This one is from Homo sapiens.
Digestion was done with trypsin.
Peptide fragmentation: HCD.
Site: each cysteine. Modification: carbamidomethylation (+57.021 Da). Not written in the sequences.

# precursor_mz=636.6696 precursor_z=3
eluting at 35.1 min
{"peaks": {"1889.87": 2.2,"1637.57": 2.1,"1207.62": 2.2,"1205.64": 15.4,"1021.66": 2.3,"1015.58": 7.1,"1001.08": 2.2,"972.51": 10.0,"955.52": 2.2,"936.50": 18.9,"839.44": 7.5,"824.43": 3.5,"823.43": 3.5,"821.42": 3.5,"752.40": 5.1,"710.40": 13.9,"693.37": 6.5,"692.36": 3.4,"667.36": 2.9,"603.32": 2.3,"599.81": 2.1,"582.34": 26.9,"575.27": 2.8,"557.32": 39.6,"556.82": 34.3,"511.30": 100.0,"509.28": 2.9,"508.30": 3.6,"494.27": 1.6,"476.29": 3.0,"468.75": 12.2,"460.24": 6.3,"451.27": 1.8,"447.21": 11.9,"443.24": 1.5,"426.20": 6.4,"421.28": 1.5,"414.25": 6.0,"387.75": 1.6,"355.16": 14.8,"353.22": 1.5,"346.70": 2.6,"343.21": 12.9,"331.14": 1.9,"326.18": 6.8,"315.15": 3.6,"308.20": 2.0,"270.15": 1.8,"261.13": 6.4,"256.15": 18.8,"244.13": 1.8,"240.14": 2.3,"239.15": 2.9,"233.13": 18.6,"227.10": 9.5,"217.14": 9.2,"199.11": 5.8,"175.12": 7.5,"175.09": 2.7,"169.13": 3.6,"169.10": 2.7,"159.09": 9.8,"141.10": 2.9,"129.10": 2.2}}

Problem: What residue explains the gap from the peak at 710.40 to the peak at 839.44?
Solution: A residue mass of 129.04, that of glutamate (E), matches the observed gap of 129.04.

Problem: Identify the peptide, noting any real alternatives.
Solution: M(ox)LWQKPTAPEQAPAPAR
Match confidence: 99%
Other contenders: none

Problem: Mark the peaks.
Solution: 141.10 internal AP-CO | 159.09 immonium W | 169.10 internal AP | 175.12 y1 | 199.11 internal PT | 227.10 internal PE | 233.13 a2 | 240.14 internal APA | 256.15 y5^2 | 261.13 b2 | 270.15 internal PTA | 315.15 internal WQ | 326.18 y3-NH3 | 343.21 y3 | 355.16 internal PEQ | 414.25 y4 | 426.20 internal APEQ | 447.21 b3 | 460.24 y9-NH3^2 | 468.75 y9^2 | 511.30 y5 | 575.27 b4 | 582.34 y6 | 599.81 b10^2 | 603.32 y12^2 | 667.36 y13^2 | 693.37 y7-NH3 | 710.40 y7 | 821.42 y8-H2O | 824.43 y15^2 | 839.44 y8 | 936.50 y9 | 972.51 b8 | 1205.64 y12

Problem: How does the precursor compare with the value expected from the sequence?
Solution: The theoretical m/z is 636.6647, which gives an error of +7.7 ppm.

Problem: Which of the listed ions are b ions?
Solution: b2, b3, b4, b8 and b10.